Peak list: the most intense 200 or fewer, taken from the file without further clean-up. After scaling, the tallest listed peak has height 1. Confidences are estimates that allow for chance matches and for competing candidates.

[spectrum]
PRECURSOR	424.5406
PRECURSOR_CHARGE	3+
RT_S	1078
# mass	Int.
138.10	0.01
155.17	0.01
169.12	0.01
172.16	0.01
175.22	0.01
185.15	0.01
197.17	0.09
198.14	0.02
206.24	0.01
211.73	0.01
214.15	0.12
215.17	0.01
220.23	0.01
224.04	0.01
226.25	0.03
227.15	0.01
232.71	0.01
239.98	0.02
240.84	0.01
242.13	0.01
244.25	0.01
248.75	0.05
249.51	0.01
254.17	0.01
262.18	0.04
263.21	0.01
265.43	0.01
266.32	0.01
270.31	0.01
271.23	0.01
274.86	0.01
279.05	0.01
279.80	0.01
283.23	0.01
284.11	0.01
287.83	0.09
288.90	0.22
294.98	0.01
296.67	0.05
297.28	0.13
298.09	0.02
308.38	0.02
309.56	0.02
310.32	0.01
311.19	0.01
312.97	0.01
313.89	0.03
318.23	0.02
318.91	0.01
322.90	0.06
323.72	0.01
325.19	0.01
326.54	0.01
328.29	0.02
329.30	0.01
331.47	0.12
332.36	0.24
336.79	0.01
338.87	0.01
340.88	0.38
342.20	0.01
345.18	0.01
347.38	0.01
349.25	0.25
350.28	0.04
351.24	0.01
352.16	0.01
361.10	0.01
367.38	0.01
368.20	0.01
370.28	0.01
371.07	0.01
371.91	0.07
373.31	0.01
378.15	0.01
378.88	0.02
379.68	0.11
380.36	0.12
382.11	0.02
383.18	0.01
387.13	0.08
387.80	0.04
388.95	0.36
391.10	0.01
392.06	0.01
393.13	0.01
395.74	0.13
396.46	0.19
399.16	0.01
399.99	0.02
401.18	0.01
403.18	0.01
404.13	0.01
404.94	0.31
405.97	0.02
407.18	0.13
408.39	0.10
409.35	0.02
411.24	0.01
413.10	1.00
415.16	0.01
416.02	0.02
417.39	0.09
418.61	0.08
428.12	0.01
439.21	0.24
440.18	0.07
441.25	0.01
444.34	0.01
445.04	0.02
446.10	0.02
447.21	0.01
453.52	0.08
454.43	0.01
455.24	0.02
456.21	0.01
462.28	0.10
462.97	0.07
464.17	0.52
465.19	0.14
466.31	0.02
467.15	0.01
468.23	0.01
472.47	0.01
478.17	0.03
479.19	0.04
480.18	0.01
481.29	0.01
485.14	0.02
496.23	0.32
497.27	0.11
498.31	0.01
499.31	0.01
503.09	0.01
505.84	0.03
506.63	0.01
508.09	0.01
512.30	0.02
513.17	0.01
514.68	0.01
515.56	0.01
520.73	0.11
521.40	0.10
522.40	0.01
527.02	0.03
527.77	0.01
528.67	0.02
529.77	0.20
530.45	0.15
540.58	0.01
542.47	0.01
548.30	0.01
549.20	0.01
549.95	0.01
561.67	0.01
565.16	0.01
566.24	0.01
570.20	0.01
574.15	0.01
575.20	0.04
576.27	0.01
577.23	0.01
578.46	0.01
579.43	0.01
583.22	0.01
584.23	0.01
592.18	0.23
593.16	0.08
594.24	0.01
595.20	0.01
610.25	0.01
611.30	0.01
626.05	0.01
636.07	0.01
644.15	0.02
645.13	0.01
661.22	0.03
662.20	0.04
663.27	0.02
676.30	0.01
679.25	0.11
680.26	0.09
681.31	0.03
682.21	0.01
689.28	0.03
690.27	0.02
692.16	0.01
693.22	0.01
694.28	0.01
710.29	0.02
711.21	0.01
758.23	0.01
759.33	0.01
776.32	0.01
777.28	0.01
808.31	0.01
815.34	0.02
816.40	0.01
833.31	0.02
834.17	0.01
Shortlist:
1) GRPQGPSQDSSR	confident
Monoisotopic mass: 1270.6014 Da; Error: -1.1 ppm; Matched intensity: 49%; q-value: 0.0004; Protein match: Filaggrin-2 (Flg2, Q2VIS4); Measured neutral mass: 1270.600 Da; Order not shown by the fragments: G1-R2, P3-Q4, S11-R12
Assigned peaks: [(197.17, "b2-17"), (214.15, "b2"), (248.75, "b5^2+"), (262.18, "y2"), (297.28, "b6^2+"), (340.88, "b7^2+"), (349.25, "y3"), (350.28, "y3 13C"), (379.68, "y7-18^2+"), (388.95, "y7^2+"), (395.74, "b8-18^2+"), (404.94, "b8^2+"), (417.39, "y8^2+"), (439.21, "b4"), (440.18, "b4 13C"), (462.28, "b9^2+"), (464.17, "y4"), (465.19, "y4 13C"), (478.17, "b5-18"), (479.19, "b5-17"), (480.18, "b5-17 13C"), (496.23, "b5"), (497.27, "b5 13C"), (505.84, "b10^2+"), (520.73, "y10-18^2+"), (529.77, "y10^2+"), (592.18, "y5"), (593.16, "y5 13C"), (661.22, "y6-18"), (679.25, "y6"), (815.34, "y8-18"), (816.40, "y8-18 13C")]

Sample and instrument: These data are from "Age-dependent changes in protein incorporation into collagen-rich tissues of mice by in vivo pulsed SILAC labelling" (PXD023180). Material from Mus musculus was analysed. Conditions of this sample: treatment: pulsed SILAC heavy lysine diet. The protease here was trypsin. Fragmentation was done with CID. The fragment scans are low resolution (about ±0.5 m/z).